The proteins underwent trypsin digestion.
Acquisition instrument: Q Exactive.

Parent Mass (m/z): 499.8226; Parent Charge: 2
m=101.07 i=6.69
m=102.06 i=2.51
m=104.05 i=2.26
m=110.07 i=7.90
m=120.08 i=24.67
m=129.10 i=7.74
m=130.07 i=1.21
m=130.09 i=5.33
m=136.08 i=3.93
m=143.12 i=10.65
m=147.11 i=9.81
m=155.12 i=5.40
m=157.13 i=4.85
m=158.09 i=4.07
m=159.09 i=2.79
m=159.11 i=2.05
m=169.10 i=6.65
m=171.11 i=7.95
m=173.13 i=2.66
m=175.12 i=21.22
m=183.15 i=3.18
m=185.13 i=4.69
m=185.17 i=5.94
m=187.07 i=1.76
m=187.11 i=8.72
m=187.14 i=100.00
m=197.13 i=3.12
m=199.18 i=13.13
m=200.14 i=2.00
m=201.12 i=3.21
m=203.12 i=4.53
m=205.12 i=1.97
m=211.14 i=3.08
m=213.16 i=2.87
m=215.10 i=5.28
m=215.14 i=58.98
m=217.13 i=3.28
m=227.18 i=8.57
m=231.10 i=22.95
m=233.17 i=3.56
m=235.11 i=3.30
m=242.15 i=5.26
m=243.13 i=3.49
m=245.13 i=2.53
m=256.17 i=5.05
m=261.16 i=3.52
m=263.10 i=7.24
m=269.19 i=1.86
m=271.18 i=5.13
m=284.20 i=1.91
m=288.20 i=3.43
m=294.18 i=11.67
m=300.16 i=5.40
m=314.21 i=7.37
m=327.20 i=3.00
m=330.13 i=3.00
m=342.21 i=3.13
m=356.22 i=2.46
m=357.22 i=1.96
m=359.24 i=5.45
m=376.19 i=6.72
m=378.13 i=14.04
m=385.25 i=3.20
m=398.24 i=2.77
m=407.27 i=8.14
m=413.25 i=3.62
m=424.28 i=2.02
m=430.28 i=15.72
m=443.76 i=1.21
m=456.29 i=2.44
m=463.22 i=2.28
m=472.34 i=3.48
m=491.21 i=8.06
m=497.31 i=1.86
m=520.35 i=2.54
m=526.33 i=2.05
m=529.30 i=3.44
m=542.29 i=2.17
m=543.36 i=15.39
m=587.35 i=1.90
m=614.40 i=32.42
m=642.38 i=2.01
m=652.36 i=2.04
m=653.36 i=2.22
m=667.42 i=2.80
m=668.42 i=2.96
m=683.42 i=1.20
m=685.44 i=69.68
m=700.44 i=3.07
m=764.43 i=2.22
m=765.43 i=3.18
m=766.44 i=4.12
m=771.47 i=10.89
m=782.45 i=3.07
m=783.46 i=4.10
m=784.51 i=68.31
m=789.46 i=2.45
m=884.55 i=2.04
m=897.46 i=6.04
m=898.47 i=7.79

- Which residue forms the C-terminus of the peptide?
  Arginine, symbol R.

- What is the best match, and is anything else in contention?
  TLVAALAALR 99%

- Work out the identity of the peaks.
  int. VA-28	143.12
int. AL-28	157.13
y1-17	158.09
int. VA	171.11
y1	175.12
int. AL	185.13
int. LV-28	185.17
a2	187.14
b2-18	197.13
int. LV	213.16
b2	215.14
int. VAA	242.15
int. AAL	256.17
y2-17	271.18
int. LVA	284.20
y2	288.20
b3	314.21
int. AALA	327.20
y3-17	342.21
y3	359.24
b4	385.25
y4	430.28
y5-17	526.33
y5	543.36
y6	614.40
y7	685.44
y8	784.51

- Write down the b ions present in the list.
  b2, b3 and b4.

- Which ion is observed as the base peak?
  Ion: a2. m/z: 187.14. Corresponds to the first 2 residues (TL), charge 1+, minus CO.

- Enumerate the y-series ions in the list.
  y1, y2, y3, y4, y5, y6, y7 and y8.

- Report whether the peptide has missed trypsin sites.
  No, none.